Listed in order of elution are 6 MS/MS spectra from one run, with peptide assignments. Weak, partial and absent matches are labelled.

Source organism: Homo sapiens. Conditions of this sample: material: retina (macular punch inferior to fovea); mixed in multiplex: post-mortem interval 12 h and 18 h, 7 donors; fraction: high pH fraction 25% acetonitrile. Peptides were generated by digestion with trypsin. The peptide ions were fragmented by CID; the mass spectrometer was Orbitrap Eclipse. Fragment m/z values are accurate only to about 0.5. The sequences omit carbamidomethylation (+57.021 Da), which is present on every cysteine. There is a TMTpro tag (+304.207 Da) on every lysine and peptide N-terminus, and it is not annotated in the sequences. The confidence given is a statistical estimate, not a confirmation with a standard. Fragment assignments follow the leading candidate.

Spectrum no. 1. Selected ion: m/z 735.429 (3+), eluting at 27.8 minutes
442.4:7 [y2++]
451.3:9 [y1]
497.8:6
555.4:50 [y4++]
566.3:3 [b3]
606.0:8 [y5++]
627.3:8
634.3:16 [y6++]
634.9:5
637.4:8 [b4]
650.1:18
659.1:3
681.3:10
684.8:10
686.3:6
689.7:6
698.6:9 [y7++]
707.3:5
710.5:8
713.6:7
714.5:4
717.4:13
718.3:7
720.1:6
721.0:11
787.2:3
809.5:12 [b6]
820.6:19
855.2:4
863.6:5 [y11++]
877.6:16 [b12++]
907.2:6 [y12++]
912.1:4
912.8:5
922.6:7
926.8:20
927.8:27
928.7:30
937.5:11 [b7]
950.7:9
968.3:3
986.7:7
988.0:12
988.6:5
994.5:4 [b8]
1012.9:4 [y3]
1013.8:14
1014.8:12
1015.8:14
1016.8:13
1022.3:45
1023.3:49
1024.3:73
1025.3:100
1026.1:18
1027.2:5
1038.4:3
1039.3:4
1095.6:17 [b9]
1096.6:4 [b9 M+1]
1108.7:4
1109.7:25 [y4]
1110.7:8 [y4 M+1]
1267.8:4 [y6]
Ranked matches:
#1 SSSATAQGTPEKK, 99%
PTMs: only the fixed ones
Elemental formula: C76[13C]21H165N19[15N]6O31
Monoisotopic mass: 2203.2630 Da
Explained intensity: 26%
Neutral mass: 2203.265 Da

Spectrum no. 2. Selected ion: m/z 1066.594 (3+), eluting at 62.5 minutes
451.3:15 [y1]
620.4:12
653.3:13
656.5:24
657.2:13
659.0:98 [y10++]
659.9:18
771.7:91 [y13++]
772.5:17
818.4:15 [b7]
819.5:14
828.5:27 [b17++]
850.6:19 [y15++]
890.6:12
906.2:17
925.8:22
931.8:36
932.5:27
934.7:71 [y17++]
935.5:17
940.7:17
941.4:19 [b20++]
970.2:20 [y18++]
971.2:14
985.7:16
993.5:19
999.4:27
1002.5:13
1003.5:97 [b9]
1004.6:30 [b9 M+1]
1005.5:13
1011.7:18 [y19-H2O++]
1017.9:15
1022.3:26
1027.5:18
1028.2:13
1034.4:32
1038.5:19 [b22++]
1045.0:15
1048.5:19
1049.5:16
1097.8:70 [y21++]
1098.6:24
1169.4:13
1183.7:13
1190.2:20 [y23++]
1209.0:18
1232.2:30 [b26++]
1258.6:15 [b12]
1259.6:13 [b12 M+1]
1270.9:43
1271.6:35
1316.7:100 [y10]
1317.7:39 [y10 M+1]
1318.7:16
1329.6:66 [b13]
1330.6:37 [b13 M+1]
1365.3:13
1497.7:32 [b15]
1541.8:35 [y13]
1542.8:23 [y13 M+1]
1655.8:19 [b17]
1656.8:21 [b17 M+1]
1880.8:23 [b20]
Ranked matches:
#1 GAAAAATGQPGTAPAGTPGAPPLAGM[Oxidation]AIVK isolated at M+1, 40%
#2 GAAAAATGQPGTAPAGTPGAPP[Oxidation]LAGMAIVK isolated at M+1, 25%
#3 GAAAAATGQPGTAPAGTPGAP[Oxidation]PLAGMAIVK isolated at M+1, 25%
The peaks do not settle the modification site.
Neutral mass: 3196.760 Da (M+1 peak)

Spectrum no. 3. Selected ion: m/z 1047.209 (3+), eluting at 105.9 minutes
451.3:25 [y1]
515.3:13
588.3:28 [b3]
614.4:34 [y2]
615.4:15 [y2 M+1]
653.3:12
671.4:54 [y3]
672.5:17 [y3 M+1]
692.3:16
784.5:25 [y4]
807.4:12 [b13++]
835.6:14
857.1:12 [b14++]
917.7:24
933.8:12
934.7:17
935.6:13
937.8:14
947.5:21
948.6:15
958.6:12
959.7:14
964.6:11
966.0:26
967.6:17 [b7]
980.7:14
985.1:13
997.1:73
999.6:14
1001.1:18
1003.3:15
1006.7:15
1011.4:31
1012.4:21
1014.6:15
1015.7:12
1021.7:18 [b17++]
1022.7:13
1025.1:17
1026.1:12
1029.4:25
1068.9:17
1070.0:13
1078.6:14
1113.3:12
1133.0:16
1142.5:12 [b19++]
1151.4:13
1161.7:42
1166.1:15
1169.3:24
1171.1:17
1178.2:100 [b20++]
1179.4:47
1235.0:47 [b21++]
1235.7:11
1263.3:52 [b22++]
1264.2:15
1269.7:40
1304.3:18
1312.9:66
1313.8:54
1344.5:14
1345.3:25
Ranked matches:
#1 GPEPGPQPTM[Oxidation]EGDVLDTLEALGYK isolated at M+1, 50%
#2 GPEP[Oxidation]GPQPTMEGDVLDTLEALGYK isolated at M+1, 30%
#3 GPEPGPQP[Oxidation]TMEGDVLDTLEALGYK isolated at M+1, 5%
The peaks do not settle the modification site.
Neutral mass: 3138.605 Da (M+1 peak)

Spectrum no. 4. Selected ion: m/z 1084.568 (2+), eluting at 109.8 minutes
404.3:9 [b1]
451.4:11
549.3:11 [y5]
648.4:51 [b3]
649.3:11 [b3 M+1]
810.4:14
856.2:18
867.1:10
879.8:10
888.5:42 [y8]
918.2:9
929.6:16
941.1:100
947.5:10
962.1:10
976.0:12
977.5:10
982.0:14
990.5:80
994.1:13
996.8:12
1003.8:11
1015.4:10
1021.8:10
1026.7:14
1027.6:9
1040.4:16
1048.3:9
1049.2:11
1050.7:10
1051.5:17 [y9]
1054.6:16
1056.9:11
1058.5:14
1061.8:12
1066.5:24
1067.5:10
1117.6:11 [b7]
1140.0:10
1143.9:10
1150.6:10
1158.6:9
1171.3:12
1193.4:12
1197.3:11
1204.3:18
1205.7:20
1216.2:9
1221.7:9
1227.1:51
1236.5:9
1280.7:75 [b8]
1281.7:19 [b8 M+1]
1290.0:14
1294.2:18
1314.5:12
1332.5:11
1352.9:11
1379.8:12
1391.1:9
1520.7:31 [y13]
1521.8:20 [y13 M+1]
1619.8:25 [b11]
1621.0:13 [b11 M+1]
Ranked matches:
#1 VMIPQDEYPEINFVGL, 90%
PTMs: only the fixed ones
Elemental formula: C94[13C]7H155N19[15N]2O29S
Monoisotopic mass: 2167.1196 Da
Explained intensity: 29%
Neutral mass: 2167.121 Da

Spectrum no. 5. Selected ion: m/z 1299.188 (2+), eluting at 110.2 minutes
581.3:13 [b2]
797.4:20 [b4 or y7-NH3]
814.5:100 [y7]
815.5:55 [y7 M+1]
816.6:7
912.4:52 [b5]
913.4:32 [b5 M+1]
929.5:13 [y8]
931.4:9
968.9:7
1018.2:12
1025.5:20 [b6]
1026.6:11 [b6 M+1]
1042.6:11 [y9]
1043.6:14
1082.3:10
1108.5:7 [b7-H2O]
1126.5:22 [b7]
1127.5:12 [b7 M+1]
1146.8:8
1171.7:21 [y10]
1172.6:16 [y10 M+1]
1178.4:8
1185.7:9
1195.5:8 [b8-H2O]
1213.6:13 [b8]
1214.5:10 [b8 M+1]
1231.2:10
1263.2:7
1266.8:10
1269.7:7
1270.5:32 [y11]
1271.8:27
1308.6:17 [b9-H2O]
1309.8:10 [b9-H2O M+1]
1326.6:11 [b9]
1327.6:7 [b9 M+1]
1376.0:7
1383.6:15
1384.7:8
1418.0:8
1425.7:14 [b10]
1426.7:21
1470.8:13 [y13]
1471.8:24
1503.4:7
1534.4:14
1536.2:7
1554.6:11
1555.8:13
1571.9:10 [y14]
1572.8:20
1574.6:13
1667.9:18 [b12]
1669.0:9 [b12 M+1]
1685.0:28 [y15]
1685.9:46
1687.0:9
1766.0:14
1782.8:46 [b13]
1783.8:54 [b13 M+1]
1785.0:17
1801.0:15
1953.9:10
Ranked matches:
#1 FESEDLTSIVELDGLLEINR isolated at M+1, 80%
#2 FESEDLTSIVELDGLLEIN[Deamidated]R, 20%
The extra dalton could be deamidation or an isotope peak.
Neutral mass: 2596.361 Da (M+1 peak)

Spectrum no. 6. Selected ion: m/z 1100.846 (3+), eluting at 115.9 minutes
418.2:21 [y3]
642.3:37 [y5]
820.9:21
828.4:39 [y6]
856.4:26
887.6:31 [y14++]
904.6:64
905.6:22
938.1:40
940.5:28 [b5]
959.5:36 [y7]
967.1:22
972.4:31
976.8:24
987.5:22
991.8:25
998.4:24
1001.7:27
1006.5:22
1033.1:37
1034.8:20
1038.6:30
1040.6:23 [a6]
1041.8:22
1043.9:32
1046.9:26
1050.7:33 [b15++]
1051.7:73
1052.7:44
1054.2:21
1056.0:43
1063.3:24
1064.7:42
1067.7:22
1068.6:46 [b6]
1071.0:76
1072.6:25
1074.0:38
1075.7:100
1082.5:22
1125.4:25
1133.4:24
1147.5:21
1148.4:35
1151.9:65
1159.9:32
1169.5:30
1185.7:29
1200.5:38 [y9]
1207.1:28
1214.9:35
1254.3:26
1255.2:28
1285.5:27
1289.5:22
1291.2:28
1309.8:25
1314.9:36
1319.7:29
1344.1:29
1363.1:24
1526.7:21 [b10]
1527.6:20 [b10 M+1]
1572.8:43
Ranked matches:
#1 IMDYIQEDVDAMQNELQMWHSENR isolated at M+1, 85%
PTMs: only the fixed ones
Elemental formula: C134[13C]7H216N36[15N]2O47S3
Monoisotopic mass: 3298.5018 Da
Explained intensity: 18%
Neutral mass: 3299.516 Da (M+1 peak)